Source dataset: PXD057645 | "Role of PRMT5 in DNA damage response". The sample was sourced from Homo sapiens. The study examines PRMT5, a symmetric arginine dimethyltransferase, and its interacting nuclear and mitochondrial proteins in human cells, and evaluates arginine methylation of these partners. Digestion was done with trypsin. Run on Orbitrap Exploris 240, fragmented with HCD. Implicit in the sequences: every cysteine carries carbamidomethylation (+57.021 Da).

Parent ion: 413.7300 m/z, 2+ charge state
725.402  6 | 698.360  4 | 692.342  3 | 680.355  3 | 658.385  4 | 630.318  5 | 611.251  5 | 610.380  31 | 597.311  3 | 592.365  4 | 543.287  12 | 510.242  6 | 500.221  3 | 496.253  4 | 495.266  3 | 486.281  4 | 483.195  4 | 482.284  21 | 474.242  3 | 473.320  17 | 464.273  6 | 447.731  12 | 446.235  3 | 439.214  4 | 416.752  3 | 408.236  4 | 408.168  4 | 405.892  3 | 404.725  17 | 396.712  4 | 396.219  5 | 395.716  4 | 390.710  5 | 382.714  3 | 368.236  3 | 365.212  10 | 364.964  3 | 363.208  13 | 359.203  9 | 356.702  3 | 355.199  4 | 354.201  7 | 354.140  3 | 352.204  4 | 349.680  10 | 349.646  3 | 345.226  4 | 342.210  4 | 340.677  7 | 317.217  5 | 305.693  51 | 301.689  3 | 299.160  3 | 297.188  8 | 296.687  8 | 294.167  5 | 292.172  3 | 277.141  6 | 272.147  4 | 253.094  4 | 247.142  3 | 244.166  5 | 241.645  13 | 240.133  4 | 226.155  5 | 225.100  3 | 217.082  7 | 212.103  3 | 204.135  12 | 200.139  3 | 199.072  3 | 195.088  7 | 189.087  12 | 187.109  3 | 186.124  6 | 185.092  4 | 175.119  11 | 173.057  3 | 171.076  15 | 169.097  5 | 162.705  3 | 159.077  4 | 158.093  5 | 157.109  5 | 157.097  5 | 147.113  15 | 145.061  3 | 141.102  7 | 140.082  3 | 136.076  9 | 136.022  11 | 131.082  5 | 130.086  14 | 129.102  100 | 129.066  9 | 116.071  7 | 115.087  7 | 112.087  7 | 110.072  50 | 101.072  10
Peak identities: y1-H2O 129.102, y5^2 305.693, imm(H) 110.072, y5 610.380, precursor-H2O^2 404.725, y4 473.320, y1 147.113, y1-NH3 130.086, y6^2 363.208, y2 204.135, a2 189.087, y6-H2O^2 354.201, imm(R-NH3) 112.087, b2 217.082, b6^2 340.677, y2-H2O 186.124, y6 725.402, b4 510.242, internal-HRLG 464.273, y3 317.217, y2-NH3 187.109, b6 680.355, b3 354.140, b2-H2O 199.072
Sequence: TDHRLGK
How sure: confident, 99%
Alternative assignments: none
Formula: C34H59N13O11; Error: -0.3 ppm; Share of listed intensity explained: 49%; Protein: RNA transcription, translation and transport factor protein (RTRAF, Q9Y224); Organism: Homo sapiens; Residues the ladder does not order: none